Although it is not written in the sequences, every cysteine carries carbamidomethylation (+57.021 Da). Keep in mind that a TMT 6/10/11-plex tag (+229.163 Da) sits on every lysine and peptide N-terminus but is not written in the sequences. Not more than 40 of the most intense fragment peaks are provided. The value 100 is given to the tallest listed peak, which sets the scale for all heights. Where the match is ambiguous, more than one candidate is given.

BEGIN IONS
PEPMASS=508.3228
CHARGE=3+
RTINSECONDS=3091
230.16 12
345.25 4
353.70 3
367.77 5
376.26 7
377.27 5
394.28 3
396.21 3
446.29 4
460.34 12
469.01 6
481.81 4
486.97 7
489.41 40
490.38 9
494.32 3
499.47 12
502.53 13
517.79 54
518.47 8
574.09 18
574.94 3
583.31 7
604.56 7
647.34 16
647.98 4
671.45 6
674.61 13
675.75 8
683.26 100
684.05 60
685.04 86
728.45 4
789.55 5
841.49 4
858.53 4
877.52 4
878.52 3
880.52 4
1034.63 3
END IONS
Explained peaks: y1 +K 376.26 | y2 +L 489.41 | y3 +D 604.56 | y5 +GQ 789.55 | y6^2+ +K 574.09 | b2^2+ +FK 367.77 | b3^2+ +G 396.21 | b4^2+ +Q 460.34 | b5 +D 1034.63 | b5^2+ 517.79 | precursor-H2O^3+ 502.53 | y2 isotope 490.38
Proposed peptides:
- FKGQDLK (confidence 99%)
Modified residues: only the fixed ones
Chemical formula: C62[13C]12H122N13[15N]3O17
Precursor error: -1.4 ppm
Intensity explained: 31%
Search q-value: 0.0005
Precursor neutral mass: 1521.947 Da
Residues the ladder does not order: none

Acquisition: Material from Homo sapiens was analysed. The sample: fraction: 2. Digestion enzyme: trypsin. Spectra were recorded on Orbitrap Fusion Lumos using CID fragmentation. Fragment masses are of low resolution, good to about 0.5 m/z.